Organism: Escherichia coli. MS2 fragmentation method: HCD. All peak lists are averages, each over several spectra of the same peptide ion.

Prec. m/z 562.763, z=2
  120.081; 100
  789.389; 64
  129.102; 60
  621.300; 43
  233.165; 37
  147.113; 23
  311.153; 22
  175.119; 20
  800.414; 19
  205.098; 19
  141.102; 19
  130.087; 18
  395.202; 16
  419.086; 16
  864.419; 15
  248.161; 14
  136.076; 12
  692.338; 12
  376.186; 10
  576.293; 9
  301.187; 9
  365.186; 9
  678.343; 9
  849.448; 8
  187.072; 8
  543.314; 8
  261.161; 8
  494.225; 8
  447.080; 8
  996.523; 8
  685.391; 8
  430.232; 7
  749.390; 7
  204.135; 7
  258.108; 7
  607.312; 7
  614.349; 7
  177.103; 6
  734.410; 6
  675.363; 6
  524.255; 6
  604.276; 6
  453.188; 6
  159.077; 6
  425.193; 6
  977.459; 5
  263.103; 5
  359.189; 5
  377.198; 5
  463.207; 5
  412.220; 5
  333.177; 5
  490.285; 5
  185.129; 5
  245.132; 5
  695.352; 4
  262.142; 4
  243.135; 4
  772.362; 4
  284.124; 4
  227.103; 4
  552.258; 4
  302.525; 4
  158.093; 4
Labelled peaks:
175.119 y1
395.202 y3
621.300 y5
311.153 y5++
692.338 y6
789.389 y7
977.459 y9
205.098 b2
158.093 y1-NH3
377.198 y3-H2O
604.276 y5-NH3
772.362 y7-NH3
177.103 a2
159.077 EG-CO internal
187.072 EG internal
227.103 PE internal
284.124 PEG internal
120.081 F immonium
136.076 Y immonium
First choice: FGMPAPEGYR
Est. probability: 99%
Mods: none
Chemical formula: C51H73N13O14S
Calculated mass: 1123.5121 Da
Share of listed intensity explained: 44%
Protein: Acetyl-coenzyme A carboxylase carboxyl transferase subunit alpha (accA, P0ABD5)
Position in protein: 132-141
Order taken from the database: P6-E7, G8-Y9